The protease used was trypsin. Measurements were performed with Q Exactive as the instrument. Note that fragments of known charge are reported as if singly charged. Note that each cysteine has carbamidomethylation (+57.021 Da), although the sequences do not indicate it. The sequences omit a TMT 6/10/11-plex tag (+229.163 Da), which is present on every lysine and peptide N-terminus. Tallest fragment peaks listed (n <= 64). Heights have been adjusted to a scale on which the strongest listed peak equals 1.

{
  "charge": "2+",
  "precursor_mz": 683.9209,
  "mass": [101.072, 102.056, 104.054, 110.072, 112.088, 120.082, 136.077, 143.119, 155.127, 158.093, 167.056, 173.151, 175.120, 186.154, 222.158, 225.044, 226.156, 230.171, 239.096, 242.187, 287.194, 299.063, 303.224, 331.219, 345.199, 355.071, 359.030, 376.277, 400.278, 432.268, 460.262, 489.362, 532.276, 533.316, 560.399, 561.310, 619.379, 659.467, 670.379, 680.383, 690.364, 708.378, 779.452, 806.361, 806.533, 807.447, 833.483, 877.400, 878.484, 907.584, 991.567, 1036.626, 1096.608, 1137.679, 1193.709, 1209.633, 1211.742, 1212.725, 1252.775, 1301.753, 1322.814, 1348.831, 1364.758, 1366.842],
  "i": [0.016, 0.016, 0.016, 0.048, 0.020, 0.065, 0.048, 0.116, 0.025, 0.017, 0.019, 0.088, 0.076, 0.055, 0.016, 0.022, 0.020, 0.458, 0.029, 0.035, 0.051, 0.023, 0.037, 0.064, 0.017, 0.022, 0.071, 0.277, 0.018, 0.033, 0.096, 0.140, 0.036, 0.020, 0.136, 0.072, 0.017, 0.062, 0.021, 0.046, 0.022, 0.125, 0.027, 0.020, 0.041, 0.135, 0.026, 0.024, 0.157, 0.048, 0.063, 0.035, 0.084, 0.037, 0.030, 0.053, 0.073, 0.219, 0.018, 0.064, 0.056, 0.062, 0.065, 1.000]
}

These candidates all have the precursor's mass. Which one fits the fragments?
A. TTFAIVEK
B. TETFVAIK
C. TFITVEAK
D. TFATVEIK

Option: B; peptide: TETFVAIK.

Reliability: high, 99%
Ion assignments: 376.277 is y(1)+ | 489.362 is y(2)+ | 560.399 is y(3)+ | 659.467 is y(4)+ | 806.533 is y(5)+ | 907.584 is y(6)+ | 1036.626 is y(7)+ | 331.219 is b(1)+ | 460.262 is b(2)+ | 561.310 is b(3)+ | 708.378 is b(4)+ | 807.447 is b(5)+ | 878.484 is b(6)+ | 991.567 is b(7)+ | 690.364 is b(4)-H2O+ | 303.224 is a(1)+ | 432.268 is a(2)+ | 533.316 is a(3)+ | 680.383 is a(4)+ | 779.452 is a(5)+ | 1366.842 is precursor+ | 102.056 is immonium E | 120.082 is immonium F | 230.171 is cleaved tag